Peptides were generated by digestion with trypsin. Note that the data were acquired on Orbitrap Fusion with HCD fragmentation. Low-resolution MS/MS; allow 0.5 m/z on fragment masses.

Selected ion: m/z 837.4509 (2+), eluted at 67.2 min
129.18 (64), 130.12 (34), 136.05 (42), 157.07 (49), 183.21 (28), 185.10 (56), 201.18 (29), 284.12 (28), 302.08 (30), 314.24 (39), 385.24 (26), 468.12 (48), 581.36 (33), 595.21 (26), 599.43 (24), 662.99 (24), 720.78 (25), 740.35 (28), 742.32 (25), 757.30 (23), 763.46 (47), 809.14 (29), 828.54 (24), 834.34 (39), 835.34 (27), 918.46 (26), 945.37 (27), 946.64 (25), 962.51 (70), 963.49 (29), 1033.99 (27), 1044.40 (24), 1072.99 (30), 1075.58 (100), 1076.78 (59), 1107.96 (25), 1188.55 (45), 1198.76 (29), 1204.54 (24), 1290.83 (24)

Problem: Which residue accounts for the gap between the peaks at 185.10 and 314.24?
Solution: The spacing of 129.14 matches glutamate (E), whose residue mass is 129.04.

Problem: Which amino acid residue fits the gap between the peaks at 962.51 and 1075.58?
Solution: The gap comes to 113.07. The residue that fits is leucine or isoleucine (L/I), residue mass 113.08.

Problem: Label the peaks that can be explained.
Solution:
129.18,y1-H2O
157.07,a2
185.10,b2
201.18,y2-NH3
302.08,y3-NH3
314.24,b3
385.24,b4
468.12,b5-H2O
581.36,b6-H2O
595.21,y11++
599.43,b6
763.46,y7
828.54,parent-H2O++
834.34,y8
835.34,y8 isotope
945.37,y9-NH3
962.51,y9
963.49,y9 isotope
1075.58,y10
1076.78,y10 isotope
1188.55,y11

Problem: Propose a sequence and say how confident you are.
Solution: AIEATILQADESLTAK
Match probability: 99%
Other candidates: none close